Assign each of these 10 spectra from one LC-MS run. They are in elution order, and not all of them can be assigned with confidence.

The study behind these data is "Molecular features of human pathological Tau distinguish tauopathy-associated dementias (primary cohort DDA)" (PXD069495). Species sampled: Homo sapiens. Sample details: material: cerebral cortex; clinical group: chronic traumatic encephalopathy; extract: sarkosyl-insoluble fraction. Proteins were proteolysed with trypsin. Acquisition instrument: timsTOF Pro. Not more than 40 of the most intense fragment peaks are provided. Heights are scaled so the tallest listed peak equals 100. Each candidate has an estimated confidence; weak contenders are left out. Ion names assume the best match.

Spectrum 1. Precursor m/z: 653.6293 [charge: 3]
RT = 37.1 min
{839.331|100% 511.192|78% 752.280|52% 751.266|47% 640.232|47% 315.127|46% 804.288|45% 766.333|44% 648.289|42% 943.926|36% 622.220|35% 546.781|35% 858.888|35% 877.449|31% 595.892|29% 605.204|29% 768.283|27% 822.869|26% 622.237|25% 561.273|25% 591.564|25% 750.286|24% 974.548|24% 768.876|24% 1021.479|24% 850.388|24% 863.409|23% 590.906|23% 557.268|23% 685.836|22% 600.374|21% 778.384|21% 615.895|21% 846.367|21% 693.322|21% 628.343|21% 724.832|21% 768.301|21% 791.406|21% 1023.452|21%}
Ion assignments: 511.192 y4, 640.232 y5 +E, 768.301 y6 +Q, 839.331 y7 +A, 766.333 y14²⁺, 822.869 y15²⁺ +I, 315.127 b3 +NEA, 1021.479 b10, 724.832 b14²⁺, 622.220 y5-H2O, 750.286 y6-H2O, 751.266 y6-NH3
Best match: NEAIQAAHDAVAQEGQC[Trioxidation]R
Match confidence: speculative, 35%

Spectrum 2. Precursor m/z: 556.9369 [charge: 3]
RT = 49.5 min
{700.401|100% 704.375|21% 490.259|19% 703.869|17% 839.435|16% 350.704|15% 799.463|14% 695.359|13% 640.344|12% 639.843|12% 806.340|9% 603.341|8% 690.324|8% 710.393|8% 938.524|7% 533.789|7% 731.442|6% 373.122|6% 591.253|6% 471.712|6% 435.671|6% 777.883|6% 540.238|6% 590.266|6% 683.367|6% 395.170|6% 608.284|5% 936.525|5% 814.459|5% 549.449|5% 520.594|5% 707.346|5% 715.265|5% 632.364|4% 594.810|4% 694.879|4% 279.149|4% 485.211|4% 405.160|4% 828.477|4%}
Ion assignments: 490.259 y4, 603.341 y5 +L, 700.401 y6 +P, 350.704 y6²⁺, 799.463 y7 +V, 936.525 y8 +H, 639.843 y11²⁺ +NVE, 703.869 y12²⁺ +Q, 435.671 b7²⁺, 485.211 b8²⁺ +V, 590.266 b10²⁺ +PL, 690.324 b12²⁺ +SL, 683.367 y6-NH3, 694.879 y12-H2O²⁺, 695.359 y12-NH3²⁺, 373.122 b3-H2O, 540.238 b5-CH4SO, 715.265 b6-H2O, 806.340 b7-CH4SO, 640.344 y11²⁺ 13C, 704.375 y12²⁺ 13C
Best match: N[Deamidated]M[Oxidation]QNVEHVPLSLDR
Match confidence: tentative, 55%
Alternatives: NM[Oxidation]QN[Deamidated]VEHVPLSLDR (speculative, 20%); NM[Oxidation]Q[Deamidated]NVEHVPLSLDR (speculative, 20%)
The peaks do not settle the modification site.

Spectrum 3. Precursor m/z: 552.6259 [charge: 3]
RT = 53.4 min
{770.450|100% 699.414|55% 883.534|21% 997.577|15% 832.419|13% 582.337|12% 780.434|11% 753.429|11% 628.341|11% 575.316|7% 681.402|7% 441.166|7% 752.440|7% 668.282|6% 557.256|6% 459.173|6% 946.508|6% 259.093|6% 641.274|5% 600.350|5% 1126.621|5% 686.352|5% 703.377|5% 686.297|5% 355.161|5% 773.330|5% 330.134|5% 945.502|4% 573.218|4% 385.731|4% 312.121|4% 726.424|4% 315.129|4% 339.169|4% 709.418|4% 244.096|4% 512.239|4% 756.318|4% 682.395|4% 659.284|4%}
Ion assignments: 600.350 y6, 699.414 y7 +V, 770.450 y8 +A, 385.731 y8²⁺, 883.534 y9 +I, 997.577 y10 +N, 1126.621 y11 +E, 659.284 b6, 773.330 b7 +N, 582.337 y6-H2O, 681.402 y7-H2O, 752.440 y8-H2O, 753.429 y8-NH3, 512.239 b5-H2O, 641.274 b6-H2O, 259.093 internal EE, 315.129 internal AEN, 459.173 internal EEAE
Best match: TVEEAENIAVT[Dehydrated]SGVVR
Match confidence: speculative, 20%
Alternatives: TVEEAENIAVTS[Dehydrated]GVVR (speculative, 15%)
The peaks do not settle the modification site.

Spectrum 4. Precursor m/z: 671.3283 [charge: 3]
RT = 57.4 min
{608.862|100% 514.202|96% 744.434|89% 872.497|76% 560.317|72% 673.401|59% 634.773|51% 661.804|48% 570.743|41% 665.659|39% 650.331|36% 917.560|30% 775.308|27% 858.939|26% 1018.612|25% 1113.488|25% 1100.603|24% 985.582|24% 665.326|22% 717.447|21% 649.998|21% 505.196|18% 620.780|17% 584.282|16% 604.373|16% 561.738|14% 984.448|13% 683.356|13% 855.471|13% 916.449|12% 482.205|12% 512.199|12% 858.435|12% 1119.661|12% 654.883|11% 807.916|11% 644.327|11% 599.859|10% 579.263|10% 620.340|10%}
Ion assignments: 560.317 y5, 673.401 y6 +L, 744.434 y7 +A, 872.497 y8 +Q, 985.582 y9 +I, 1100.603 y10 +D, 807.916 y14²⁺, 858.435 y15²⁺ +T, 775.308 b6, 514.202 b8²⁺ +HD, 570.743 b9²⁺ +I, 634.773 b10²⁺ +Q, 855.471 y8-NH3, 505.196 b8-H2O²⁺, 561.738 b9-H2O²⁺, 665.326 precursor-H2O³⁺, 665.659 precursor-NH3³⁺
Best match: [Formyl]-MHTTFEHDIQALGTQVR
Match confidence: fair, 75%

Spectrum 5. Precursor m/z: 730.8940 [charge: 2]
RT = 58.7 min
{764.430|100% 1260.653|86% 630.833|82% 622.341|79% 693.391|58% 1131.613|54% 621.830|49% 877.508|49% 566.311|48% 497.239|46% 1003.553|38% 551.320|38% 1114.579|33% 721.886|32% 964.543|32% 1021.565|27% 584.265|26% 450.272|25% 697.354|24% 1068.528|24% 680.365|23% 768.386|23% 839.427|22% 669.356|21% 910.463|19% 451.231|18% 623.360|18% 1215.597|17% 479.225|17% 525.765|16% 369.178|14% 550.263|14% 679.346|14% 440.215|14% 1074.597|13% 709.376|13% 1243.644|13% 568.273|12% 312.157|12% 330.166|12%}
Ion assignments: none
Best match: no peptide assigned

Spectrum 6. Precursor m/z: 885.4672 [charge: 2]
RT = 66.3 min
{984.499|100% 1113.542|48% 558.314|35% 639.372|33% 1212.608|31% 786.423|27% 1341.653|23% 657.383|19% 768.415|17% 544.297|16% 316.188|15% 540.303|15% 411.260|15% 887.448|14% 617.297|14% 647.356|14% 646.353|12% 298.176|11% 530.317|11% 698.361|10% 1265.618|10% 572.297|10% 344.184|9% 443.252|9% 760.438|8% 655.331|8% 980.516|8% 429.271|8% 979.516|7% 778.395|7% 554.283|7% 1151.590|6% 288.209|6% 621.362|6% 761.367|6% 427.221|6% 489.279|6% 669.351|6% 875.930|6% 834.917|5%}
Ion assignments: 887.448 y8, 984.499 y9 +P, 1113.542 y10 +E, 1212.608 y11 +V, 1341.653 y12 +E, 778.395 y14²⁺ +TL, 316.188 b3 +TIT, 429.271 b4 +L, 558.314 b5 +E, 657.383 b6 +V, 786.423 b7 +E, 298.176 b3-H2O, 411.260 b4-H2O, 540.303 b5-H2O, 639.372 b6-H2O, 768.415 b7-H2O, 530.317 a5, 344.184 internal TLE, 443.252 internal TLEV
Best match: TITLEVEPSDT[Dehydrated]IENVK
Match confidence: speculative, 15%
Alternatives: TITLEVEPS[Dehydrated]DTIENVK (speculative, 10%); TITLEVEPSD[Dehydrated]TIENVK (speculative, 10%); TITLEVEPSDTIE[Dehydrated]NVK (speculative, 5%)
The peaks do not settle the modification site.

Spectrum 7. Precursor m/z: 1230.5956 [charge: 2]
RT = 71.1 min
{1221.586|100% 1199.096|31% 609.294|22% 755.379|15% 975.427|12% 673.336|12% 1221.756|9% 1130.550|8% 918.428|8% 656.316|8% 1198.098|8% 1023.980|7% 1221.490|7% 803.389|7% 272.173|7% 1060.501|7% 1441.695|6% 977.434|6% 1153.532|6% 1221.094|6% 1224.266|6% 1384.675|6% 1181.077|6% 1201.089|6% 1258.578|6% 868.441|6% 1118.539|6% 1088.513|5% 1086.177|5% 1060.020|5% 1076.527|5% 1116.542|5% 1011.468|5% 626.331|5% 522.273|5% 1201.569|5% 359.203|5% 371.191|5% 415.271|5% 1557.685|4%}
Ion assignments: 272.173 y2 +PR, 359.203 y3 +S, 522.273 y4 +Y, 609.294 y5 +S, 803.389 y7 +GH, 975.427 y9 +GD, 1088.513 y10 +L, 1116.542 y20²⁺, 673.336 b6, 1258.578 b11, 1441.695 y13-H2O, 1557.685 y14-NH3, 656.316 b6-NH3, 755.379 b7-NH3, 1198.098 precursor-CH4SO²⁺, 1221.094 precursor-H2O²⁺, 1221.586 precursor-NH3²⁺
Best match: QVLGQM[Oxidation]VIDEELLGDGHSYSPR selected as M+1
Match confidence: fair, 70%
Alternatives: Q[Deamidated]VLGQM[Oxidation]VIDEELLGDGHSYSPR (speculative, 10%)
The 1 Da shift has two readings: isotope or deamidation.

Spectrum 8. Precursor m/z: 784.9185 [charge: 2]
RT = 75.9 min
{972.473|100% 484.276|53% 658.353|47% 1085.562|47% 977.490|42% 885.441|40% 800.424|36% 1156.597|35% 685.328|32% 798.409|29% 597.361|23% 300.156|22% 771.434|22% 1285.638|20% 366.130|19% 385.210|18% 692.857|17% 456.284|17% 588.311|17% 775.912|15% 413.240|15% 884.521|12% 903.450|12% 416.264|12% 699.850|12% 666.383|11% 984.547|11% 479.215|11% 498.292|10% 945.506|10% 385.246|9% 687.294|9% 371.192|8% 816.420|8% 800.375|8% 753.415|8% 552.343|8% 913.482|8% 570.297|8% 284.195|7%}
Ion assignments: 416.264 y4, 588.311 y6 +GD, 685.328 y7 +D[Dehydrated], 798.409 y8 +L, 885.441 y9 +S, 972.473 y10 +S, 1085.562 y11 +L, 1156.597 y12 +A, 1285.638 y13 +E, 692.857 y14²⁺ +V, 284.195 b3 +LAV, 413.240 b4 +E, 484.276 b5 +A, 597.361 b6 +L, 771.434 b8 +SS, 570.297 y6-H2O, 666.383 b7-H2O, 753.415 b8-H2O, 385.246 a4, 456.284 a5, 775.912 precursor-H2O²⁺, 300.156 internal AVE, 371.192 internal AVEA
Best match: LAVEALSSLD[Dehydrated]GDLAGR
Match confidence: fair, 80%
Alternatives: LAVEALSSLDGD[Dehydrated]LAGR (speculative, 10%)
The peaks do not settle the modification site.

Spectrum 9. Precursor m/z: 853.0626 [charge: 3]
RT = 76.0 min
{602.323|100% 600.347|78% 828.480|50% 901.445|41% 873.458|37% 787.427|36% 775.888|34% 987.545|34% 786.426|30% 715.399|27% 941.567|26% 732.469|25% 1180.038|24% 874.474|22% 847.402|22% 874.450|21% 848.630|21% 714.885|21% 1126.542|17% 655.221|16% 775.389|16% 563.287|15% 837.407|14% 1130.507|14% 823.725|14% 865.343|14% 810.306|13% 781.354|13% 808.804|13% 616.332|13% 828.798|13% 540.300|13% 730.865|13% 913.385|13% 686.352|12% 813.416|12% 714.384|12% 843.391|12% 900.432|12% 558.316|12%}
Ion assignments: 602.323 y6, 715.399 y7 +I, 828.480 y8 +L, 941.567 y9 +I, 808.804 b14²⁺, 865.343 b15²⁺ +I, 913.385 b16-NH3²⁺, 847.402 precursor-NH3³⁺
Best match: AKPYEGSILEADC[Propionamide]DILIPAASEK and an iron(III) ion in place of three protons (+52.911 Da), position not fixed by the fragments
Match confidence: tentative, 40%

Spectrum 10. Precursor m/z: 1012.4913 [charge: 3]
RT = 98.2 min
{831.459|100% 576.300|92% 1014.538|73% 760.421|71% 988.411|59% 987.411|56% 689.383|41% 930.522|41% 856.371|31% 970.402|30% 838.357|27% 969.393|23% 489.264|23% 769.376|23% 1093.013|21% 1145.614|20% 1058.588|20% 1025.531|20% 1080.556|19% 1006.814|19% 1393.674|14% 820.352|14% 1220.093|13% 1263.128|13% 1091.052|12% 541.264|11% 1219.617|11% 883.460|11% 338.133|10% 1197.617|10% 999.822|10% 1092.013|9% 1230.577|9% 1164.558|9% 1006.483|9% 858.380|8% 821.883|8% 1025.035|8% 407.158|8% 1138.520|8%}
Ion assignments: 489.264 y4, 576.300 y5 +S, 689.383 y6 +I, 760.421 y7 +A, 831.459 y8 +A, 930.522 y9 +V, 1058.588 y10 +Q, 1145.614 y11 +S, 1025.035 y19²⁺, 338.133 b3 +SYS, 856.371 b9, 987.411 b10 +M, 407.158 b4-H2O, 838.357 b9-H2O, 969.393 b10-H2O, 1006.483 precursor-H2O³⁺, 1006.814 precursor-NH3³⁺, 541.264 internal PSLEN, 988.411 b10 13C, 1025.531 y19²⁺ 13C
Best match: SYSSSSGSLMPSLENLDLSQVAAISNDLK plus a sodium ion in place of a proton (+21.982 Da), site not determined
Match confidence: tentative, 40%